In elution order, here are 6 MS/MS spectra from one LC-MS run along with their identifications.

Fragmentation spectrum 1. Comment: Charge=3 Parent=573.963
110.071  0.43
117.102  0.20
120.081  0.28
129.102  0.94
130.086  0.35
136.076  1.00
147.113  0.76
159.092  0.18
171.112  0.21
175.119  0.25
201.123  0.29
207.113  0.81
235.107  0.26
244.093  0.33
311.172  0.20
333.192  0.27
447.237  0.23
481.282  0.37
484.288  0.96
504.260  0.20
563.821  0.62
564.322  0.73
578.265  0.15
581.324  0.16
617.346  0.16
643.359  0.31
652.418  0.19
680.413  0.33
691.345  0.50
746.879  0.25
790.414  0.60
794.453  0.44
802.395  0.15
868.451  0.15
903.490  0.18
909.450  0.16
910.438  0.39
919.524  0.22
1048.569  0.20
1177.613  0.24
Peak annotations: {"147.113": "y1", "919.524": "y8", "1048.569": "y9", "1177.613": "y10", "746.879": "y13++", "129.102": "y1-H2O", "130.086": "y1-NH3", "802.395": "y14-NH3++"}
Best match: VQDTVEESSESILRK [0.90]
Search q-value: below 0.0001
Protein's organism: Mus musculus

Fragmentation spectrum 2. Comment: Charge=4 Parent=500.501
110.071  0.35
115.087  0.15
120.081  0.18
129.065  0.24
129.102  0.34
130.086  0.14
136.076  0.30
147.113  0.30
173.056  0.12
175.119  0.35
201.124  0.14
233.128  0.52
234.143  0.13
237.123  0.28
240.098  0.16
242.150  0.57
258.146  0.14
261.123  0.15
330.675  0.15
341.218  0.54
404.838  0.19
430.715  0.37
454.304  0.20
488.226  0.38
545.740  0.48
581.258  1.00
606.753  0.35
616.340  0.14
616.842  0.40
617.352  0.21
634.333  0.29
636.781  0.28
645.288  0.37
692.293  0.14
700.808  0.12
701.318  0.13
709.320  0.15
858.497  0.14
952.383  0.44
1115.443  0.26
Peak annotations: {"175.119": "y1", "330.675": "y5++", "430.715": "y7++", "488.226": "y8++", "545.740": "y9++", "581.258": "y10++", "645.288": "y11++", "709.320": "y12++", "242.150": "b2", "341.218": "b3", "454.304": "b4", "636.781": "y11-NH3++", "700.808": "y12-NH3++"}
Best match: IQVLQQQADDAEERAER [0.99]
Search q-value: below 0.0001

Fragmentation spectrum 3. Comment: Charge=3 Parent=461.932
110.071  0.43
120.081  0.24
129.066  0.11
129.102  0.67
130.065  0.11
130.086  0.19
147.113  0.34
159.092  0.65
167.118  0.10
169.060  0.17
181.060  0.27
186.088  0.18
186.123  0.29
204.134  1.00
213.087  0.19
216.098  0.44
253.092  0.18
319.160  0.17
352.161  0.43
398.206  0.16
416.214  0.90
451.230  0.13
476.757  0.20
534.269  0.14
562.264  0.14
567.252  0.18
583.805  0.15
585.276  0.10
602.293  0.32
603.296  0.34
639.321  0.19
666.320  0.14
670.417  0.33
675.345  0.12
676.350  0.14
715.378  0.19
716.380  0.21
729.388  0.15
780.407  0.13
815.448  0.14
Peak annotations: {"147.113": "y1", "670.417": "y6", "186.088": "b2", "129.102": "y1-H2O", "130.086": "y1-NH3", "169.060": "b2-NH3"}
Best match: GQTEGKIPELLAK [0.90]
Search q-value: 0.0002
Protein's organism: Mus musculus

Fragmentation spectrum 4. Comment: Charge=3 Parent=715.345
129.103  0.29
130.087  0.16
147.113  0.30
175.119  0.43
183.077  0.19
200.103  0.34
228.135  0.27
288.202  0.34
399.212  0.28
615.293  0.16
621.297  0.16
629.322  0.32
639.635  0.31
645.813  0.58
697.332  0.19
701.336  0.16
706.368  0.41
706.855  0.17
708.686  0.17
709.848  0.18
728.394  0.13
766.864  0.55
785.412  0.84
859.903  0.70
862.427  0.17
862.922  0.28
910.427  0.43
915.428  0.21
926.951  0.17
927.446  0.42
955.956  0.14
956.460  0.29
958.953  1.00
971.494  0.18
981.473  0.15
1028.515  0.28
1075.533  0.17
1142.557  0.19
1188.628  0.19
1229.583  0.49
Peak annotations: {"175.119": "y1", "645.813": "y11++", "709.848": "y12++", "766.864": "y13++", "859.903": "y14++", "910.427": "y15++", "958.953": "y16++", "639.635": "y16+++", "228.135": "b2", "701.336": "y12-NH3++"}
Best match: LNPTWNQPNQDTEAGFRR [0.90]
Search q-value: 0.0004
Protein's organism: Mus musculus

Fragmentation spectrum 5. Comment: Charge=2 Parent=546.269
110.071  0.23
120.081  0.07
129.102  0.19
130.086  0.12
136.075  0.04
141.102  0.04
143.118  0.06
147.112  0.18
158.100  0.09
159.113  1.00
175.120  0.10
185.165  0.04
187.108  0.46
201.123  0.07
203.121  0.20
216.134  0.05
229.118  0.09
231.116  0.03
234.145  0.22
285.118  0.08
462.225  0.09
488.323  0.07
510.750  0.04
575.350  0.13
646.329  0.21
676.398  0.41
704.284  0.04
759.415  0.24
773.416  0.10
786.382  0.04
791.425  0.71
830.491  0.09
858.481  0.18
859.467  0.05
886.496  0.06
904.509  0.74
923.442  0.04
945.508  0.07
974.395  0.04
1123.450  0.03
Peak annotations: {"147.112": "y1", "786.382": "y6", "923.442": "y7", "462.225": "y7++", "510.750": "y8++", "129.102": "y1-H2O", "130.086": "y1-NH3", "141.102": "a2", "110.071": "immonium H", "120.081": "immonium F"}
Best match: APHDFMFVK [0.90]
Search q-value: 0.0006
Likely also present: SVIDTSTIVR/2 at m/z 545.81, with y1 175.120, b2 187.108, y5 575.350, y6 676.398, y7 791.425, y8 904.509

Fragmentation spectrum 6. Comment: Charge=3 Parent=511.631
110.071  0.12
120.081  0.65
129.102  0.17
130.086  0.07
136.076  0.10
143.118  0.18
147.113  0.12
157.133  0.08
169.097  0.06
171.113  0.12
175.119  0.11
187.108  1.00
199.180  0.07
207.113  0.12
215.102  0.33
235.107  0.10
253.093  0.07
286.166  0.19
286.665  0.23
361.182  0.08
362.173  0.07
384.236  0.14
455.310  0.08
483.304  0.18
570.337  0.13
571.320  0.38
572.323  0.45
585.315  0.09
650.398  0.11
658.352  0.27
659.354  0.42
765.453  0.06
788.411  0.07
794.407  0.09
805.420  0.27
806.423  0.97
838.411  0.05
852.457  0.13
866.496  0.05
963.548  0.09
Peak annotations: {"147.113": "y1", "765.453": "y6", "866.496": "y7", "963.548": "y8", "384.236": "b3", "483.304": "b4", "570.337": "b5", "129.102": "y1-H2O", "130.086": "y1-NH3", "852.457": "b8-NH3", "455.310": "a4", "136.076": "immonium Y"}
Best match: RINVSPTTYQLLK [0.90]
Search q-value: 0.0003

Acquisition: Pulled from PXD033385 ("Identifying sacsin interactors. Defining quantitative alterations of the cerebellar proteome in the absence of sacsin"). Organisms in this study: Homo sapiens and Mus musculus. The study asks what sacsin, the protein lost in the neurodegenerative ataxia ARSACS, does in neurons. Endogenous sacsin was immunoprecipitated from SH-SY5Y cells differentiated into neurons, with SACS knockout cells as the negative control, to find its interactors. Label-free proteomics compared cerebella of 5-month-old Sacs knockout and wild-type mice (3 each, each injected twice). The sample: strain: C57BL/6; material: cerebellum; genotype: Sacs knockout; extract: whole tissue lysate (8 M urea); method: Orbitrap Exploris 480. Proteins were proteolysed with trypsin. Note that fragmentation was by HCD.